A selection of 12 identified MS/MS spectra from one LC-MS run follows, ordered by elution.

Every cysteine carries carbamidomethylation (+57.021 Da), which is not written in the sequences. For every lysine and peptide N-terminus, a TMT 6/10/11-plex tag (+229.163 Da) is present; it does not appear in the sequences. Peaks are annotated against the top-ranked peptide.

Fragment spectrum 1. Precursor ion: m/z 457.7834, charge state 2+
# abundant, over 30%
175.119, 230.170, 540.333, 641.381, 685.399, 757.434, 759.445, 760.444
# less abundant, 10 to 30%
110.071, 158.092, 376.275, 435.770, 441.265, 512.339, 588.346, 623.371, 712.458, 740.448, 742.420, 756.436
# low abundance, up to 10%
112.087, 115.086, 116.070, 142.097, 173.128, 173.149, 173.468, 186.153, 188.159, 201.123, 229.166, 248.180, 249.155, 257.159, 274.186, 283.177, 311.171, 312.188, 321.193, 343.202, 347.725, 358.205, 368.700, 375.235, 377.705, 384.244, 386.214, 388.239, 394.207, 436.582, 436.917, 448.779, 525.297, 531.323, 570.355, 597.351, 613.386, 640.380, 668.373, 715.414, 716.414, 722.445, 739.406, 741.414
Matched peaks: 175.119 -> y1 +R; 274.186 -> y2 +V; 375.235 -> y3 +T; 531.323 -> y5 +GV; 588.346 -> y6 +G; 384.244 -> b2 +PG; 441.265 -> b3 +G; 540.333 -> b4 +V; 641.381 -> b5 +T; 740.448 -> b6 +V; 158.092 -> y1-NH3; 257.159 -> y2-NH3; 358.205 -> y3-NH3; 623.371 -> b5-H2O; 722.445 -> b6-H2O; 512.339 -> a4; 613.386 -> a5; 712.458 -> a6; 448.779 -> precursor-H2O^2+; 112.087 -> immonium R-NH3; 230.170 -> tag ion
Hits:
#1 PGGVTVR | high, 99%
Modifications: only the fixed ones
Monoisotopic mass: 913.5548 Da
Order not shown by the fragments: none

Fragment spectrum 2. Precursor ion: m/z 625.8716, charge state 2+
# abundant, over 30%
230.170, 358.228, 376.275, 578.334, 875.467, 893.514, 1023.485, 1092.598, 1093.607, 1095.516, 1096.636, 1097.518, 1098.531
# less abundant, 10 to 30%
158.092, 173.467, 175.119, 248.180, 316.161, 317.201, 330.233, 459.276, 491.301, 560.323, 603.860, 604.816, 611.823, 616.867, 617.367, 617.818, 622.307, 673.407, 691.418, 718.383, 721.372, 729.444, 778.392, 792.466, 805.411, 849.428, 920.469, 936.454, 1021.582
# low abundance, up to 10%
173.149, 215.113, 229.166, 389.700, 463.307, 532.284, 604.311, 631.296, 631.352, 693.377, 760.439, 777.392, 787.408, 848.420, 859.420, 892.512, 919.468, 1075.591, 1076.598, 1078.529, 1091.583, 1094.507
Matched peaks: 376.275 -> y1 +K; 491.301 -> y2 +D; 578.334 -> y3 +S; 691.418 -> y4 +I; 792.466 -> y5 +T; 893.514 -> y6 +T; 358.228 -> b1 +Q; 459.276 -> b2 +T; 560.323 -> b3 +T; 673.407 -> b4 +I; 760.439 -> b5 +S; 875.467 -> b6 +D; 330.233 -> a1; 616.867 -> precursor-H2O^2+; 230.170 -> tag ion; 617.367 -> precursor-H2O^2+ iso1
Hits:
#1 QTTISDK | high, 99%
Modifications: only the fixed ones
Monoisotopic mass: 1249.7284 Da
Order not shown by the fragments: none
Likely also present: SMSSVGAATGR (2+, m/z 626.83): 175.119 -> y1; 532.284 -> y6; 622.307 -> b4; 631.352 -> y7; 718.383 -> y8; 721.372 -> b5; 778.392 -> b6; 805.411 -> y9; 849.428 -> b7; 920.469 -> b8; 936.454 -> y10

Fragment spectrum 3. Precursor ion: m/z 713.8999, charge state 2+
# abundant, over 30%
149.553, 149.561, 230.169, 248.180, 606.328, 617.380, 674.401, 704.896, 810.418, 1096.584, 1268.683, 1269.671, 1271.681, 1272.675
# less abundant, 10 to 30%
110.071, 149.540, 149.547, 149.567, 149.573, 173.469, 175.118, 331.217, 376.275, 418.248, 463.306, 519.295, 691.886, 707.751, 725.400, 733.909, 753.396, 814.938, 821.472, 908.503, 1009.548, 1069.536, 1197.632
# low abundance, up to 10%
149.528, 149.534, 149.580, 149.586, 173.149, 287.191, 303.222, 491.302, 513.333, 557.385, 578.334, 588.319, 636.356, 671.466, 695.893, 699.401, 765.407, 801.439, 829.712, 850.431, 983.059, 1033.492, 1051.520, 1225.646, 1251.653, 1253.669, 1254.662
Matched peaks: 376.275 -> y1 +K; 463.306 -> y2 +S; 617.380 -> y4 +PG; 674.401 -> y5 +G; 821.472 -> y6 +F; 908.503 -> y7 +S; 1009.548 -> y8 +T; 1096.584 -> y9 +S; 331.217 -> b1 +T; 418.248 -> b2 +S; 519.295 -> b3 +T; 606.328 -> b4 +S; 753.396 -> b5 +F; 810.418 -> b6 +G; 1051.520 -> b9 +PGS; 588.319 -> b4-H2O; 303.222 -> a1; 491.302 -> a3; 578.334 -> a4; 725.400 -> a5; 704.896 -> precursor-H2O^2+; 230.169 -> tag ion
Hits:
#1 TSTSFGPGSK | high, 99%
Modifications: only the fixed ones
Monoisotopic mass: 1425.7869 Da
Order not shown by the fragments: P7-G8

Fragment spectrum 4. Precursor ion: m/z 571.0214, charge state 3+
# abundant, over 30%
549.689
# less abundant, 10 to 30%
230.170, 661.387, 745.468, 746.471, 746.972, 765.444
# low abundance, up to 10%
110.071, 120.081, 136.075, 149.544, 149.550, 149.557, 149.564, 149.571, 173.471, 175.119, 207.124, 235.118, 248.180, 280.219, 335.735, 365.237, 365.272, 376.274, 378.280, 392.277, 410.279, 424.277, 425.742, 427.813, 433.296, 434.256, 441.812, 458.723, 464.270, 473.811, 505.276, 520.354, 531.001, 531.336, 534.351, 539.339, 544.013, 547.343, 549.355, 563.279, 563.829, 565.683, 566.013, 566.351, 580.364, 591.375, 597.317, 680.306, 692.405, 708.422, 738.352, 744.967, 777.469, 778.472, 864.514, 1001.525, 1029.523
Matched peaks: 376.274 -> y1 +K; 433.296 -> y2 +G; 580.364 -> y3 +F; 708.422 -> y4 +Q; 765.444 -> y5 +G; 864.514 -> y6 +V; 424.277 -> b3^2+ +KM[+15.9949]I; 473.811 -> b4^2+ +V; 566.351 -> b6^2+ +GQ; 549.689 -> precursor-CH4SO^3+; 120.081 -> immonium F; 230.170 -> tag ion
Hits:
#1 KM[+15.9949]IVGQFGK | fairly high, 90%
Modifications: oxidation on M2
Monoisotopic mass: 1710.0471 Da
Order not shown by the fragments: K1-I3

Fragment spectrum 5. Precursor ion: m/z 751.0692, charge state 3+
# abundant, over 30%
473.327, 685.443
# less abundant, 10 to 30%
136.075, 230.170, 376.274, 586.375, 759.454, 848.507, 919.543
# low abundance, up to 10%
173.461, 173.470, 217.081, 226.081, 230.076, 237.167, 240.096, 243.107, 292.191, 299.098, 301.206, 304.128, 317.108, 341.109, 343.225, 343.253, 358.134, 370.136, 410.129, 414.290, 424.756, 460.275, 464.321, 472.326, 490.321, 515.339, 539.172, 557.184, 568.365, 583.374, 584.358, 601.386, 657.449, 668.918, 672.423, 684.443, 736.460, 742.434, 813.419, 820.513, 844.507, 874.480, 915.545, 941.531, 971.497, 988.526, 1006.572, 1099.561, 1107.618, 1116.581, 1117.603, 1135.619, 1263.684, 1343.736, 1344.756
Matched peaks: 376.274 -> y1 +K; 473.327 -> y2 +P; 237.167 -> y2^2+; 601.386 -> y3 +Q; 672.423 -> y4 +A; 759.454 -> y5 +S; 874.480 -> y6 +D; 988.526 -> y7 +N; 1116.581 -> y8 +Q; 301.206 -> b1 +A; 414.290 -> b2 +L; 515.339 -> b3 +T; 586.375 -> b4 +A; 685.443 -> b5 +V; 848.507 -> b6 +Y; 919.543 -> b7 +A; 1006.572 -> b8 +S; 1135.619 -> b9 +E; 1263.684 -> b10 +Q; 583.374 -> y3-H2O; 584.358 -> y3-NH3; 742.434 -> y5-NH3; 971.497 -> y7-NH3; 1099.561 -> y8-NH3; 568.365 -> b4-H2O; 1117.603 -> b9-H2O; 657.449 -> a5; 820.513 -> a6; 1107.618 -> a9; 217.081 -> internal SE; 230.076 -> internal ND; 243.107 -> internal QN; 299.098 -> internal NDS-H2O; 317.108 -> internal NDS; 358.134 -> internal QND; 136.075 -> immonium Y; 230.170 -> tag ion
Hits:
#1 ALTAVYASEQNDSAQPK | high, 99%
Modifications: only the fixed ones
Monoisotopic mass: 2250.1898 Da
Order not shown by the fragments: none

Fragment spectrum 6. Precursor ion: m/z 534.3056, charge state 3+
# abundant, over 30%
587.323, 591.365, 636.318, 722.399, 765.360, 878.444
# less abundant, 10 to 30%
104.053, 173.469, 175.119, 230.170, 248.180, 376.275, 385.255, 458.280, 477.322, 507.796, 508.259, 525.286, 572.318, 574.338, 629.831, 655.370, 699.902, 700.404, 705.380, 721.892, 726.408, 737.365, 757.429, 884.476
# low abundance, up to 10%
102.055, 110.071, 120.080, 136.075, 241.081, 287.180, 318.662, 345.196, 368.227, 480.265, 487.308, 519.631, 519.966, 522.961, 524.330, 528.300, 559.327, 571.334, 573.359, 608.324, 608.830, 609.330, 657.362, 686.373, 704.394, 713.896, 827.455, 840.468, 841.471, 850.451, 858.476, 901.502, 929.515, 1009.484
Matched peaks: 175.119 -> y1 +R; 385.255 -> y3 +PL; 901.502 -> y8; 507.796 -> y9^2+ +I; 572.318 -> y10^2+ +E; 629.831 -> y11^2+ +D; 458.280 -> b2 +ID; 587.323 -> b3 +E; 700.404 -> b4 +I; 757.429 -> b5 +G; 858.476 -> b6 +T; 929.515 -> b7 +A; 608.830 -> b9^2+ +MR; 657.362 -> b10^2+ +P; 713.896 -> b11^2+ +L; 368.227 -> y3-NH3; 524.330 -> y4-NH3; 655.370 -> y5-NH3; 726.408 -> y6-NH3; 827.455 -> y7-NH3; 884.476 -> y8-NH3; 840.468 -> b6-H2O; 705.380 -> b11-NH3^2+; 559.327 -> a3; 528.300 -> precursor-H2O^3+; 102.055 -> immonium E; 104.053 -> immonium M; 230.170 -> tag ion; 609.330 -> b9^2+ iso1; 841.471 -> b6-H2O iso1
Hits:
#1 IDEIGTAMRPLR | high, 99%
Modifications: only the fixed ones
Monoisotopic mass: 1599.8970 Da
Order not shown by the fragments: M8-R9
Likely also present: DYQELMNTK (3+, m/z 533.95): 376.275 -> y1; 477.322 -> y2; 508.259 -> b2; 591.365 -> y3; 636.318 -> b3; 765.360 -> b4; 878.444 -> b5; 1009.484 -> b6

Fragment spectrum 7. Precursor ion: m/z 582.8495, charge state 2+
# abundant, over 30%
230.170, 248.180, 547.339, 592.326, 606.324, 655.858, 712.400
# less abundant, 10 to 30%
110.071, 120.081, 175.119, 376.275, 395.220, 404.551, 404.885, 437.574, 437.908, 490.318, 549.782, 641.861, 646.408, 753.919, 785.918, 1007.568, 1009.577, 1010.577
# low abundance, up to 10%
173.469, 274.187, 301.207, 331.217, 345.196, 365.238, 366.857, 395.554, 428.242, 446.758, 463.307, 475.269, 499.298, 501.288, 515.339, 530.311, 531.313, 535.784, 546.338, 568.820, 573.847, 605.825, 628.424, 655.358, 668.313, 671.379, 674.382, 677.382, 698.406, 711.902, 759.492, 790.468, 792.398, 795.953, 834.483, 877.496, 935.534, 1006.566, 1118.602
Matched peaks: 175.119 -> y1 +R; 834.483 -> y7; 331.217 -> b1 +T; 677.382 -> b4 +FAQ; 790.468 -> b5 +L; 877.496 -> b6 +S; 531.313 -> b3-H2O; 573.847 -> precursor-H2O^2+; 120.081 -> immonium F; 230.170 -> tag ion
Hits:
#1 TFAQLSLR | fairly high, 90%
Modifications: only the fixed ones
Monoisotopic mass: 1163.6865 Da
Order not shown by the fragments: F2-Q4

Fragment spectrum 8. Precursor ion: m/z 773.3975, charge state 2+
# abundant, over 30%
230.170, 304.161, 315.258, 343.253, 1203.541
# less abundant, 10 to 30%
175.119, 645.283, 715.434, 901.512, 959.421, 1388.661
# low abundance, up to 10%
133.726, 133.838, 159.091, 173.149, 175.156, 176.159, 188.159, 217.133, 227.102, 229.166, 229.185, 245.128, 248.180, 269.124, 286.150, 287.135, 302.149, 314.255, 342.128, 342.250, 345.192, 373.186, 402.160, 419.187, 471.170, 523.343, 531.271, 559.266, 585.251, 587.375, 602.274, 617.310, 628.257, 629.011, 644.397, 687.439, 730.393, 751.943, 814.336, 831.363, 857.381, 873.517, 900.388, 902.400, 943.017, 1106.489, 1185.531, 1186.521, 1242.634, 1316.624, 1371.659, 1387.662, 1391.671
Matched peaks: 175.119 -> y1 +R; 304.161 -> y2 +E; 419.187 -> y3 +D; 645.283 -> y5 +PE; 831.363 -> y6 +W; 902.400 -> y7 +A; 959.421 -> y8 +G; 1106.489 -> y9 +F; 1203.541 -> y10 +P; 602.274 -> y10^2+; 343.253 -> b1 +I; 587.375 -> b3 +PF; 644.397 -> b4 +G; 715.434 -> b5 +A; 901.512 -> b6 +W; 1242.634 -> b9 +PED; 286.150 -> y2-H2O; 287.135 -> y2-NH3; 402.160 -> y3-NH3; 628.257 -> y5-NH3; 814.336 -> y6-NH3; 1185.531 -> y10-H2O; 1186.521 -> y10-NH3; 315.258 -> a1; 687.439 -> a5; 873.517 -> a6; 217.133 -> internal PF-CO; 227.102 -> internal PE; 245.128 -> internal PF; 302.149 -> internal PFG; 342.128 -> internal PED; 373.186 -> internal PFGA; 471.170 -> internal PEDE; 559.266 -> internal PFGAW; 159.091 -> immonium W; 230.170 -> tag ion
Hits:
#1 IPFGAWPEDER | high, 99%
Modifications: only the fixed ones
Monoisotopic mass: 1544.7826 Da
Order not shown by the fragments: P7-E8

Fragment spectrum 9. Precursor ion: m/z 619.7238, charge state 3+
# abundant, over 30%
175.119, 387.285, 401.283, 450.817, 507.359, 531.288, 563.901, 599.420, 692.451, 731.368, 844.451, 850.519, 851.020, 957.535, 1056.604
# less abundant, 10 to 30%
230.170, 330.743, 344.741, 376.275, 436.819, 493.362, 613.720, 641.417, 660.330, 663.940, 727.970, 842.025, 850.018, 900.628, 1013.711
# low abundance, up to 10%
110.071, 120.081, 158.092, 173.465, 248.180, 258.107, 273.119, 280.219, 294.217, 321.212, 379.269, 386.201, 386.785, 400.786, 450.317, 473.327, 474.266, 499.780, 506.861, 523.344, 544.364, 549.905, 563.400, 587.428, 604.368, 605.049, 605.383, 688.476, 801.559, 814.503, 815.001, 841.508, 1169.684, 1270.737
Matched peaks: 175.119 -> y1 +R; 474.266 -> y4 +ALD; 531.288 -> y5 +G; 660.330 -> y6 +E; 731.368 -> y7 +A; 844.451 -> y8 +I; 957.535 -> y9 +I; 1056.604 -> y10 +V; 1169.684 -> y11 +I; 1270.737 -> y12 +T; 587.428 -> b1 +K; 294.217 -> b1^2+; 688.476 -> b2 +T; 344.741 -> b2^2+; 801.559 -> b3 +I; 401.283 -> b3^2+; 900.628 -> b4 +V; 450.817 -> b4^2+; 1013.711 -> b5 +I; 507.359 -> b5^2+; 563.901 -> b6^2+ +I; 599.420 -> b7^2+ +A; 663.940 -> b8^2+ +E; 692.451 -> b9^2+ +G; 727.970 -> b10^2+ +A; 842.025 -> b12^2+ +LD; 158.092 -> y1-NH3; 273.119 -> y2-NH3; 386.201 -> y3-NH3; 613.720 -> precursor-H2O^3+; 258.107 -> internal AEG; 230.170 -> tag ion
Hits:
#1 KTIVIIAEGALDR | high, 99%
Modifications: only the fixed ones
Monoisotopic mass: 1856.1501 Da
Order not shown by the fragments: L11-D12

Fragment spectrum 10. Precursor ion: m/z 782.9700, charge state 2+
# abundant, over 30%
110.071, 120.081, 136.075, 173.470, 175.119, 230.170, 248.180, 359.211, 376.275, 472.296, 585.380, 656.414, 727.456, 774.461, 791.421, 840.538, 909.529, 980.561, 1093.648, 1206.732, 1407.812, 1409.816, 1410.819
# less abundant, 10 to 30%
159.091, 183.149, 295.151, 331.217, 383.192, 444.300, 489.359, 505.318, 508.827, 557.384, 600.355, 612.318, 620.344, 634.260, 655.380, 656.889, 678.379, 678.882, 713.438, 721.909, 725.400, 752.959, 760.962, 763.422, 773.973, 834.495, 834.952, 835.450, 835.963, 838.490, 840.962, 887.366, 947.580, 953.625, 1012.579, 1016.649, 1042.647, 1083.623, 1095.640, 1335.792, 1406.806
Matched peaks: 175.119 -> y1 +R; 612.318 -> y5; 725.400 -> y6 +I; 838.490 -> y7 +L; 909.529 -> y8 +A; 980.561 -> y9 +A; 1093.648 -> y10 +L; 1206.732 -> y11 +L; 359.211 -> b1 +E; 472.296 -> b2 +L; 585.380 -> b3 +L; 656.414 -> b4 +A; 727.456 -> b5 +A; 840.538 -> b6 +L; 953.625 -> b7 +I; 295.151 -> y2-NH3; 331.217 -> a1; 444.300 -> a2; 557.384 -> a3; 773.973 -> precursor-H2O^2+; 774.461 -> precursor-NH3^2+; 110.071 -> immonium H; 230.170 -> tag ion
Hits:
#1 ELLAALITAQHR | high, 99%
Modifications: only the fixed ones
Monoisotopic mass: 1563.9300 Da
Order not shown by the fragments: T8-H11

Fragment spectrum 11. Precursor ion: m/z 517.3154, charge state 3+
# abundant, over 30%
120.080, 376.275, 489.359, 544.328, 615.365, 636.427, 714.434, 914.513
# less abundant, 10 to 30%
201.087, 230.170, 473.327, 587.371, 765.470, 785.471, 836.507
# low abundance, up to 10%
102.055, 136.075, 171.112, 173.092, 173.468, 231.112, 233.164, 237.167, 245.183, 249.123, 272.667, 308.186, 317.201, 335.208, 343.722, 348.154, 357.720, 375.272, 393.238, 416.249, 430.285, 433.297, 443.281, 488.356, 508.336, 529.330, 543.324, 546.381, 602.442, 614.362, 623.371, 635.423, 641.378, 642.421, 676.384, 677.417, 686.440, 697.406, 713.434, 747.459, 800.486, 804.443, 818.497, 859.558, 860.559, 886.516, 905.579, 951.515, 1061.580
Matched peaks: 376.275 -> y1 +K; 489.359 -> y2 +I; 245.183 -> y2^2+; 636.427 -> y3 +F; 765.470 -> y4 +E; 836.507 -> y5 +A; 317.201 -> b1 +S; 430.285 -> b2 +L; 544.328 -> b3 +N; 615.365 -> b4 +A; 714.434 -> b5 +V; 785.471 -> b6 +A; 914.513 -> b7 +E; 1061.580 -> b8 +F; 747.459 -> y4-H2O; 818.497 -> y5-H2O; 697.406 -> b5-NH3; 587.371 -> a4; 686.440 -> a5; 886.516 -> a7; 171.112 -> internal AV; 173.092 -> internal AE-CO; 201.087 -> internal AE; 348.154 -> internal AEF; 102.055 -> immonium E; 120.080 -> immonium F; 230.170 -> tag ion
Hits:
#1 SLNAVAEFIK | high, 99%
Modifications: only the fixed ones
Monoisotopic mass: 1548.9281 Da
Order not shown by the fragments: none

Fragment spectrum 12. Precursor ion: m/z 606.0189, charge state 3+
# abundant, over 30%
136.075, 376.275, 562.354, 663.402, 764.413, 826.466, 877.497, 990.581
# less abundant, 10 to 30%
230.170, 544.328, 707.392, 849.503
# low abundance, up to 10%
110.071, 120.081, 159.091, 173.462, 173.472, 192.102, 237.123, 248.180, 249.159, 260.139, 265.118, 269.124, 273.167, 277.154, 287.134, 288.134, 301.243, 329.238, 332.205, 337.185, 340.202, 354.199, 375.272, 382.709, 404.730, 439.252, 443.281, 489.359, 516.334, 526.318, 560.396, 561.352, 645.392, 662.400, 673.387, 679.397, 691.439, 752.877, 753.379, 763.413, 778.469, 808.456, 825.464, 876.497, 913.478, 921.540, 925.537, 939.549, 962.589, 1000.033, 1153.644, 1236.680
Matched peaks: 376.275 -> y1 +K; 562.354 -> y2 +W; 663.402 -> y3 +T; 332.205 -> y3^2+; 826.466 -> y4 +Y; 939.549 -> y5 +L; 329.238 -> b1 +V; 443.281 -> b2 +N; 544.328 -> b3 +T; 707.392 -> b4 +Y; 764.413 -> b5 +G; 877.497 -> b6 +L; 990.581 -> b7 +L; 1153.644 -> b8 +Y; 273.167 -> y2-NH3^2+; 645.392 -> y3-H2O; 808.456 -> y4-H2O; 404.730 -> y4-H2O^2+; 921.540 -> y5-H2O; 526.318 -> b3-H2O; 1236.680 -> b9-H2O; 301.243 -> a1; 516.334 -> a3; 679.397 -> a4; 849.503 -> a6; 962.589 -> a7; 237.123 -> internal TY-CO; 249.159 -> internal LY-CO; 260.139 -> internal TW-CO; 265.118 -> internal TY; 277.154 -> internal LY; 288.134 -> internal TW; 136.075 -> immonium Y; 159.091 -> immonium W; 230.170 -> tag ion
Hits:
#1 VNTYGLLYTWK | high, 99%
Modifications: only the fixed ones
Monoisotopic mass: 1815.0337 Da
Order not shown by the fragments: none

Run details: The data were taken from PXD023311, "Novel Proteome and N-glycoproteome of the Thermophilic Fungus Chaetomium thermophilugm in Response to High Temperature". Taxonomy: Thermochaetoides thermophila. Protein cleavage by trypsin. Mass spectrometer: Q Exactive Plus. Fragmentation method: HCD.